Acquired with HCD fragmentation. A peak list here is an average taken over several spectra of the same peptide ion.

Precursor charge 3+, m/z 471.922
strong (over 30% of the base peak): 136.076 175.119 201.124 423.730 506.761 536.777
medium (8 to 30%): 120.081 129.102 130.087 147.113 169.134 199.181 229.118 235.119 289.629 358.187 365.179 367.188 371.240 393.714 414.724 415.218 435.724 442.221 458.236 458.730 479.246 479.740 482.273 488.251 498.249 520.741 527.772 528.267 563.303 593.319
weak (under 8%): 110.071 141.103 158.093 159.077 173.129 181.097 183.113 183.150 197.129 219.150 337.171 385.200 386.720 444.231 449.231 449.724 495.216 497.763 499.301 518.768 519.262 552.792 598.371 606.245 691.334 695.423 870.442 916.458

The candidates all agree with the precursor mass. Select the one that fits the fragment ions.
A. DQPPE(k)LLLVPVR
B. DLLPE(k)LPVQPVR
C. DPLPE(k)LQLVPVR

Selected: B, DLLPE(k)LPVQPVR. b and y ions that find a matching peak: 2 for A, 10 for B and 2 for C.

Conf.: 99%
Assigned peaks:
a2	201.124
y9++	536.777
y1	175.119
b2	229.118
y8++	488.251
y9+++	358.187
y9-NH3++	528.267
y3	371.240
y10++	593.319
y9-H2O++	527.772
y8-NH3++	479.740
y8-H2O++	479.246
internal PV-CO	169.134
y4-NH3	482.273
y4	499.301
internal PV	197.129
y1-NH3	158.093
b5	606.245
y6	695.423
y5	598.371